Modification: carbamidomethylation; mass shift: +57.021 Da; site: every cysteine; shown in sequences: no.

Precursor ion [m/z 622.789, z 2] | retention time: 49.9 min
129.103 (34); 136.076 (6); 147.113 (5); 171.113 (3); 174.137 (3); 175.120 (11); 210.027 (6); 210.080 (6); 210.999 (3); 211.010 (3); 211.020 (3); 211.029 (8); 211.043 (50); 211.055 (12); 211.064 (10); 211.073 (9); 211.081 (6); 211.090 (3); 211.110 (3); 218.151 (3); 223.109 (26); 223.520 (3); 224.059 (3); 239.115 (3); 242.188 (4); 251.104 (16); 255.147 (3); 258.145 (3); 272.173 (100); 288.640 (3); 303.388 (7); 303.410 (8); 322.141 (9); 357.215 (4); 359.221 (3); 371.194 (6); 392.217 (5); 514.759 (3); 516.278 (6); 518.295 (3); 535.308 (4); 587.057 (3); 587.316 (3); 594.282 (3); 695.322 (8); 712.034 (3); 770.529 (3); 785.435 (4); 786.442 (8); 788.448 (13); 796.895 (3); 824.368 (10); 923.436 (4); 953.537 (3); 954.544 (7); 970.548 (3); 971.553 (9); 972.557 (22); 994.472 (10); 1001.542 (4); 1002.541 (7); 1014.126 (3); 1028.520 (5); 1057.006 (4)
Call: SYAVETSDGTSK
Confidence: 0.99
PTMs: none
Calculated monoisotopic mass: 1243.5568 Da
Explained intensity: 25%
Bonds covered: 7 of 11
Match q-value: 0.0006
Measured neutral mass: 1243.563 Da
Order not fixed by the main ion series: S1-Y2, S7-D8, G9-S11
Fragment annotation: 129.103 (y1-H2O); 136.076 (Y immonium); 147.113 (y1); 223.109 (a2); 251.104 (b2); 288.640 (y6-H2O²⁺); 322.141 (b3); 392.217 (y4); 594.282 (y6); 695.322 (y7); 824.368 (y8); 923.436 (y9); 994.472 (y10)

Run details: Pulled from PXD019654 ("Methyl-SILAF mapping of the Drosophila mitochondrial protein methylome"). Organism: Drosophila melanogaster. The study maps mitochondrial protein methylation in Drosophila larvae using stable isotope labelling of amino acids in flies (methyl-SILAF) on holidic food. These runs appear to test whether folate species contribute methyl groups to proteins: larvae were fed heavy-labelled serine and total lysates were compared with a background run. Digestion was done with trypsin. Fragmentation by HCD.